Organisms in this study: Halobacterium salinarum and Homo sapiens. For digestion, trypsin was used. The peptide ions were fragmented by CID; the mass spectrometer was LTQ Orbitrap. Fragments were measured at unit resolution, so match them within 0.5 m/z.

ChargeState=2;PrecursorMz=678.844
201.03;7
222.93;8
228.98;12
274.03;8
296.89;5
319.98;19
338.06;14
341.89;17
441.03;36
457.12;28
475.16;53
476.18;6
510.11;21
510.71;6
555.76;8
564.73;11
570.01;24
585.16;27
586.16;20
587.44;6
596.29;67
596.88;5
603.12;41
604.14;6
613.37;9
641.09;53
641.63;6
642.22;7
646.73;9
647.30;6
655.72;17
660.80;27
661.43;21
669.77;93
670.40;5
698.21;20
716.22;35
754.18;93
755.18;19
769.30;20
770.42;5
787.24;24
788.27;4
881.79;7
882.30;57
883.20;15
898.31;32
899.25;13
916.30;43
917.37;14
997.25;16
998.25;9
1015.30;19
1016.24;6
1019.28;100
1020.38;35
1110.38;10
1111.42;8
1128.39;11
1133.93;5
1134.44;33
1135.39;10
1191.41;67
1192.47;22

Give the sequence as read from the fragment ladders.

Converting the precursor at m/z 678.844 (2+) to neutral mass gives 1355.673 Da.

Reading from the C-terminal end, the y series starts at water plus a proton (19.018):
y2 222.93: +203.91 = a mass that would fit C + T, or F + G, or G + M(+15.99)
y3 338.06: +115.13 = D
y4 475.16: +137.10 = H
y5 603.12: +127.96 = K/Q
y6 716.22: +113.10 = L/I
y7 787.24: +71.02 = A
y8 916.30: +129.06 = E
y9 1015.30: +99.00 = V
y10 1128.39: +113.09 = L/I
Last y ion to whole peptide (MH+): 228.29 = a mass that would fit D + L/I, or E + V, or M + P, or N + N

Starting from a proton (1.007), the b series reads from the N-terminus:
b2 228.98: +227.97 = a mass that would fit D + L/I, or E + V, or M + P, or N + N
b3 341.89: +112.91 = L/I
b4 441.03: +99.14 = V
b5 570.01: +128.98 = E
b6 641.09: +71.08 = A
b7 754.18: +113.09 = L/I
b8 882.30: +128.12 = K/Q
b9 1019.28: +136.98 = H
b10 1134.44: +115.16 = D
b11 1191.41: +56.97 = G
From the last b ion to the whole peptide (MH+, less water): 147.26 = F

The steps fix <gap 227.97>LVEAL(K/Q)HDGF, where a mass stands for residues that they leave open. Read L as L or I.

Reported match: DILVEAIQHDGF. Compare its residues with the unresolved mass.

227.97: DI, 228.111 by calculation
The whole peptide comes to 1355.672 Da, against 1355.673 measured.

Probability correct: 0.99
Fragment annotation: a2 at 201.03; y2 at 222.93; b2 at 228.98; y3-H2O at 319.98; y3 at 338.06; b3 at 341.89; b4 at 441.03; y4-H2O at 457.12; y4 at 475.16; y4 M+1 at 476.18; b9++ at 510.11; y10-H2O++ at 555.76; y10++ at 564.73; b5 at 570.01; y5-H2O at 585.16; b11++ at 596.29; y5 at 603.12; y5 M+1 at 604.14; b6 at 641.09; parent-H2O++ at 669.77; y6-H2O at 698.21; y6 at 716.22; b7 at 754.18; b7 M+1 at 755.18; y7 at 787.24; y7 M+1 at 788.27; b8 at 882.30; b8 M+1 at 883.20; y8 at 916.30; y8 M+1 at 917.37; y9-H2O at 997.25; y9-H2O M+1 at 998.25; y9 at 1015.30; y9 M+1 at 1016.24; b9 at 1019.28; b9 M+1 at 1020.38; y10-H2O at 1110.38; y10 at 1128.39; b10 at 1134.44; b10 M+1 at 1135.39; b11 at 1191.41; b11 M+1 at 1192.47